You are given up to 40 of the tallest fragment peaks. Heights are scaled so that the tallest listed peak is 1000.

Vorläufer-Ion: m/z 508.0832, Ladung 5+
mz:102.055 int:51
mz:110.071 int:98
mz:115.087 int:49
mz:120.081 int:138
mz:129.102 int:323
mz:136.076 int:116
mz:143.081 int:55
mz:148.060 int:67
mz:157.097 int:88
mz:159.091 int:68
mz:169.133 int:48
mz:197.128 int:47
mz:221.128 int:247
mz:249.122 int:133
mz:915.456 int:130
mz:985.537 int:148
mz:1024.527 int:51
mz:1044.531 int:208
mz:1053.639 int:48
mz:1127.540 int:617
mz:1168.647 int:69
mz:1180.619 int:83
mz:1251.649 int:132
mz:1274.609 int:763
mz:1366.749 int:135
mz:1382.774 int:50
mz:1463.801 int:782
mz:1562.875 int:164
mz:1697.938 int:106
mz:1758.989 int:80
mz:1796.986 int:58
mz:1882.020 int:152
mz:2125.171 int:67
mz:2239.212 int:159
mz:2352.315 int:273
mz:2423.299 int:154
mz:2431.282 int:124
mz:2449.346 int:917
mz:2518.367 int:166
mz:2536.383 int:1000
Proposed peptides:
1. SPLNKAEVHESYKHLKSLQSKL (confidence 0.90)
PTMs: none
Mass error: -0.5 ppm
Matched intensity: 37%
From protein: Peroxisomal acyl-coenzyme A oxidase 1 (ACOX1, Q15067)
Position in protein: 639-660
Species: Homo sapiens
Neutral mass: 2535.380 Da
Annotated peaks: precursor = 2536.383 | y21 = 2449.346 | y20 = 2352.315 | y19 = 2239.212 | Imm-Y = 136.076 | y14 = 1697.938 | Imm-H = 110.071 | a2 = 157.097 | y18 = 2125.171 | y15 = 1796.986 | Imm-E = 102.055 | y9 = 1053.639

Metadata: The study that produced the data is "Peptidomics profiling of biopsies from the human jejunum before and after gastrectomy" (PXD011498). The biological source of the sample is Homo sapiens. Experimental condition: material: jejunum biopsy tissue; extract: peptides, guanidine HCl homogenate, acetonitrile precipitation, HLB solid phase extraction, reduced and alkylated. The analysis was done without digesting the sample with a protease. Spectra were acquired on Q Exactive.